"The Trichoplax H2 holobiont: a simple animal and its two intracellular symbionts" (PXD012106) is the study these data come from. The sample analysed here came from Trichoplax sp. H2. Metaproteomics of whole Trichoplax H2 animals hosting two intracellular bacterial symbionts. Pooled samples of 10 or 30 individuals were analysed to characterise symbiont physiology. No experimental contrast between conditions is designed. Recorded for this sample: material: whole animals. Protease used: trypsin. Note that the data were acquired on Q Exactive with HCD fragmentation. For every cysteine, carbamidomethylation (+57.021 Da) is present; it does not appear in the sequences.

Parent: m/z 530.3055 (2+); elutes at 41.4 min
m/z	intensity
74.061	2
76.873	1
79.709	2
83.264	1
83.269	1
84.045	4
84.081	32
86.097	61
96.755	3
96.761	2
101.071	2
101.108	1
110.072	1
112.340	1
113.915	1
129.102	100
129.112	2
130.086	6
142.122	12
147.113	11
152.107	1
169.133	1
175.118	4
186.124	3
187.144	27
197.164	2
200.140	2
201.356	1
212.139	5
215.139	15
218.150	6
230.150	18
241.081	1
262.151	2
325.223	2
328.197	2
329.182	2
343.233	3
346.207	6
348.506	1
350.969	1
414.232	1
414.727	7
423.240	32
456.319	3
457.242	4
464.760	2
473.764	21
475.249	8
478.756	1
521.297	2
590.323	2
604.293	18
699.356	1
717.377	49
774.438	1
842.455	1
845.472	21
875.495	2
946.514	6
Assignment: ITKLEEQAK, 99%
Intensity explained: 90%
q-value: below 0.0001
From protein: Coronin (TRIADDRAFT_36434, B3S666)
Neutral mass: 1058.596 Da
Residues whose order the peaks leave open: none
Fragment matches: 147.113 is y1, 218.150 is y2, 346.207 is y3, 475.249 is y4, 604.293 is y5, 717.377 is y6, 845.472 is y7, 423.240 is y7++, 946.514 is y8, 473.764 is y8++, 215.139 is b2, 343.233 is b3, 456.319 is b4, 842.455 is b7, 129.102 is y1-H2O, 130.086 is y1-NH3, 200.140 is y2-H2O, 328.197 is y3-H2O, 329.182 is y3-NH3, 457.242 is y4-H2O, 414.232 is y7-H2O++, 414.727 is y7-NH3++, 464.760 is y8-H2O++, 325.223 is b3-H2O, 187.144 is a2, 521.297 is prec-H2O++, 212.139 is internal TK-H2O, 230.150 is internal TK, 74.061 is T immonium, 84.045 is E-H2O immonium, 84.081 is K-NH3 immonium, 86.097 is L/I immonium, 101.071 is Q immonium, 101.108 is K immonium